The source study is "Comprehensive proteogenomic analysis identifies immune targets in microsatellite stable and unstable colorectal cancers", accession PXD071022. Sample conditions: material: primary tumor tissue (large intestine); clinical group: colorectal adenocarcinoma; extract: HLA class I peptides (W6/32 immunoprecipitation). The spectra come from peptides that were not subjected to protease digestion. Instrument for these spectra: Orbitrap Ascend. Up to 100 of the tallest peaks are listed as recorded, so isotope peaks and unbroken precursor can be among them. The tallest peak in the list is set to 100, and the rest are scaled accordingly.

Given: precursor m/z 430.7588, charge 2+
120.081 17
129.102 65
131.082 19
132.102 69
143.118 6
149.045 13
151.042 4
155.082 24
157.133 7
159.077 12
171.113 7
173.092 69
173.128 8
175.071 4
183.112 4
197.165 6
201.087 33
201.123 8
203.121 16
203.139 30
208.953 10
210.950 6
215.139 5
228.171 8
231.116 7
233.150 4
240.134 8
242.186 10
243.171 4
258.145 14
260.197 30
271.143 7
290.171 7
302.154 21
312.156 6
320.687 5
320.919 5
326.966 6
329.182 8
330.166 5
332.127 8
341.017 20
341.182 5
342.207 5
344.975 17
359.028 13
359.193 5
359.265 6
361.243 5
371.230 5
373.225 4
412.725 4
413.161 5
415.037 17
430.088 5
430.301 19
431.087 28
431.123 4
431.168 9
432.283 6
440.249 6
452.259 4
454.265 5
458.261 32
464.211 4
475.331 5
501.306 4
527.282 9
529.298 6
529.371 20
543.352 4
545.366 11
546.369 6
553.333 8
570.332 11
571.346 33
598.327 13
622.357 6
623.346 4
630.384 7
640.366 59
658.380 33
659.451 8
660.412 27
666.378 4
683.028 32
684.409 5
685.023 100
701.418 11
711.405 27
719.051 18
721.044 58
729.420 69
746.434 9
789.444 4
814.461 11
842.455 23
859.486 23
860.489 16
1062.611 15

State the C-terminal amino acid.
Leucine or isoleucine [L/I].

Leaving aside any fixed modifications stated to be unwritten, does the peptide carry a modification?
None.

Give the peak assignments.
132.102 y1, 203.139 y2, 290.171 y3, 258.145 b2, 359.193 b3, 458.261 b4, 571.346 b5, 658.380 b6, 729.420 b7, 240.134 b2-H2O, 341.182 b3-H2O, 440.249 b4-H2O, 553.333 b5-H2O, 640.366 b6-H2O, 320.687 b6-H2O^2, 711.405 b7-H2O, 543.352 a5, 630.384 a6, 701.418 a7, 312.156 int(ETV-H2O), 330.166 int(ETV), 371.230 int(VLSA)

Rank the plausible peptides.
* KETVLSAL	secure, 99%

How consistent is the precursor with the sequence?
The expected m/z is 430.7580, making the error +1.8 ppm.